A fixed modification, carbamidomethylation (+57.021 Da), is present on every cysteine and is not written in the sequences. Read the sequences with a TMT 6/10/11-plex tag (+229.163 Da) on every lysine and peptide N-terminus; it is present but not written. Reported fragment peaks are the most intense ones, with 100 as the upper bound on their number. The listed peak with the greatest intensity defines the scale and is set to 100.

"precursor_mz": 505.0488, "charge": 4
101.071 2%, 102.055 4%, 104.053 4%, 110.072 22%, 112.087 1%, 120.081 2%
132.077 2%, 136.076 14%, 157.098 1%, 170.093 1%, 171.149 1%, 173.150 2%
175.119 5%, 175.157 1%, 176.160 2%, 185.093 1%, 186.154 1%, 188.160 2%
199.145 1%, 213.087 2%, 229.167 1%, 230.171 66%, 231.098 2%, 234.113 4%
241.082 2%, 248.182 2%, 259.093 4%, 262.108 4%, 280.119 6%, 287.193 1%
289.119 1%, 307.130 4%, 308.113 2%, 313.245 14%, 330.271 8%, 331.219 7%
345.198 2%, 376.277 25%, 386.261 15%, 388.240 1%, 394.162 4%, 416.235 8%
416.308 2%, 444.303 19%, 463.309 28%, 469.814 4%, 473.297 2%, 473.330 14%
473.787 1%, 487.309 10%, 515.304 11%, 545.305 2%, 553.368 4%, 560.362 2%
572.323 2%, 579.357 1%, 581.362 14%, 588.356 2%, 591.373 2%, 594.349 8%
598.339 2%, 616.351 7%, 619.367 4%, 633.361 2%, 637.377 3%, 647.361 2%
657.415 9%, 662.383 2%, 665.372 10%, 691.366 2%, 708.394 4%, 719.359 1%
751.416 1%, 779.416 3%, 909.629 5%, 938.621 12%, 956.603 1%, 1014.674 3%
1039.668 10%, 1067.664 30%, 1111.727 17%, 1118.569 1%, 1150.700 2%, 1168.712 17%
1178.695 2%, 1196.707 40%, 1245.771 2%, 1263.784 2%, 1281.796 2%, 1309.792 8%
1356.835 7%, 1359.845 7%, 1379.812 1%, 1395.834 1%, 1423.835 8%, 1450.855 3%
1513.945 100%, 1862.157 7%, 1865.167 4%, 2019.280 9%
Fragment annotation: y1 376.277 | y2 463.309 | y3 594.349 | y4 708.394 | b1 331.219 | b2 444.303 | b3 581.362 | b4 938.621 | b4²⁺ 469.814 | b5 1067.664 | b6 1196.707 | b7 1309.792 | b8 1423.835 | y4-NH3 691.366 | b6-H2O 1178.695 | a2 416.308 | a3 553.368 | a5 1039.668 | a6 1168.712 | a7 1281.796 | a8 1395.834 | int. KEE-H2O 598.339 | int. KEE 616.351 | imm(E) 102.055 | imm(M) 104.053 | imm(H) 110.072 | intact tag 230.171
Peptide: TLHKEELNMSK
How sure: firm
Modified residues: only the fixed ones; Calculated mass: 2016.1646 Da; Mass error: +0.7 ppm; Intensity explained: 48%; Protein match: Deubiquitinating protein VCPIP1 (VCPIP1, Q96JH7); Residues: 701-711; Species: Homo sapiens; Neutral mass: 2016.166 Da

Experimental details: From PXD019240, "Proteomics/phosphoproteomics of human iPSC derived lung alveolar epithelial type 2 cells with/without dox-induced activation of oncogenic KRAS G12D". Biological source: Homo sapiens. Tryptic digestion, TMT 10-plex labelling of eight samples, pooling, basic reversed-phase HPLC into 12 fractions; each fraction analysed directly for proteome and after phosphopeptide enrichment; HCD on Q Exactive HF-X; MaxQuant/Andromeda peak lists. Recorded for this sample: strain: iPSC line with NKX2-1 GFP and SFTPC tdTomato reporters; material: iPSC-derived alveolar epithelial type 2 cells; genotype: doxycycline-inducible KRAS G12D in AAVS1; extract: whole proteome; tmt mix: doxycycline vs vehicle. Enzymatic digestion was performed using trypsin. Instrument of acquisition: Q Exactive HF-X. Fragments with a clear isotope pattern were recalculated as singly charged ions.